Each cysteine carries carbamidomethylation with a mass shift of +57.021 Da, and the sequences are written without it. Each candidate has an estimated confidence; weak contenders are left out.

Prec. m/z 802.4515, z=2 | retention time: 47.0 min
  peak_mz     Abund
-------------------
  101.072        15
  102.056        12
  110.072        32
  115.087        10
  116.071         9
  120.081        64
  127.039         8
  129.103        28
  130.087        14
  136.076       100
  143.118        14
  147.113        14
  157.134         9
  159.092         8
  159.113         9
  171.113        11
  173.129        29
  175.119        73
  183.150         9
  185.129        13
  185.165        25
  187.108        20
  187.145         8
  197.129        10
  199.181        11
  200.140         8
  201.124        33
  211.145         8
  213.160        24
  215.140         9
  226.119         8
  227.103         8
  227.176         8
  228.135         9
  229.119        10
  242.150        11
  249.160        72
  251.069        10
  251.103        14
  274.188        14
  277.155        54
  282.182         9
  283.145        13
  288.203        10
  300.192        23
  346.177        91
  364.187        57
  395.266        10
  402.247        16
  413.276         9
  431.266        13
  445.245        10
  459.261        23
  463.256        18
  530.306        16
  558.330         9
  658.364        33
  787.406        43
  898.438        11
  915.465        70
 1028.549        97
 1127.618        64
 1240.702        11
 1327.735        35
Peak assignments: 175.119 is y1 +R | 274.188 is y2 +V | 402.247 is y3 +Q | 530.306 is y4 +Q | 658.364 is y5 +Q | 787.406 is y6 +E | 915.465 is y7 +Q | 1028.549 is y8 +L | 1127.618 is y9 +V | 1240.702 is y10 +I | 1327.735 is y11 +S | 277.155 is b2 +IY | 364.187 is b3 +S | 898.438 is y7-17 | 346.177 is b3-18 | 459.261 is b4-18 | 558.330 is b5-18 | 249.160 is a2 | 173.129 is int SI-28 | 185.165 is int IV-28 | 200.140 is int QV-28 | 201.124 is int SI | 213.160 is int IV | 228.135 is int QV | 242.150 is int LQ | 251.103 is int YS | 282.182 is int SIV-18 | 300.192 is int SIV | 413.276 is int SIVL | 463.256 is int YSIV | 101.072 is imm(Q) | 102.056 is imm(E) | 136.076 is imm(Y)
Potential peptides: {"IYSIVLQEQQQVR": "99%"}
Elemental formula: C71H118N20O22; Theoretical neutral mass: 1602.8730 Da; Precursor mass error: +9.7 ppm; Intensity explained: 73%; Cleavages seen: 11 of 12; Precursor neutral mass: 1602.888 Da; Termini: one end was not made by the enzyme

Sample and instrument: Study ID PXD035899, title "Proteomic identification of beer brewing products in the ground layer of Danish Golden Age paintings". Recorded for this sample: material: painting ground layer (canvas). Enzyme used for proteolysis: trypsin. These are HCD spectra acquired on Q Exactive HF.